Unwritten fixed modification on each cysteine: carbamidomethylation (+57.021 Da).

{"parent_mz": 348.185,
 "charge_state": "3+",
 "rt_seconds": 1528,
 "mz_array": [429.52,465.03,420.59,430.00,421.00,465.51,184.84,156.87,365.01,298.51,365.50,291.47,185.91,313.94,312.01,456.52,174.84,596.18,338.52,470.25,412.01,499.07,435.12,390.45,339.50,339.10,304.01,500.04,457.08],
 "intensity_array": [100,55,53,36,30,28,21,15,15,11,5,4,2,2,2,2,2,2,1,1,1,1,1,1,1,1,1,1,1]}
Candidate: LAEFGNVHR, very high, 99%
PTMs: none; Chemical formula: C46H71N15O13; Explained intensity: 67%; Bonds covered: 5 of 8; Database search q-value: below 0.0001; Residues whose order the peaks leave open: G5-V7, H8-R9
Peak identities: [(156.87, "a2 or y1-H2O"), (184.84, "b2"), (291.47, "y5^2"), (312.01, "y2"), (313.94, "b3"), (365.01, "y6^2"), (420.59, "y7-H2O^2"), (429.52, "y7^2"), (465.03, "y8^2")]

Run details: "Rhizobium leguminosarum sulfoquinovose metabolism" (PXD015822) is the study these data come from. The sample was obtained from Rhizobium cf. leguminosarum. The sample: material: whole cell lysate; treatment: sulfoquinovose. Proteolysis: trypsin. The spectra come from LTQ Orbitrap Elite, and fragmentation was by CID. Expect fragment mass errors of up to 0.5 m/z.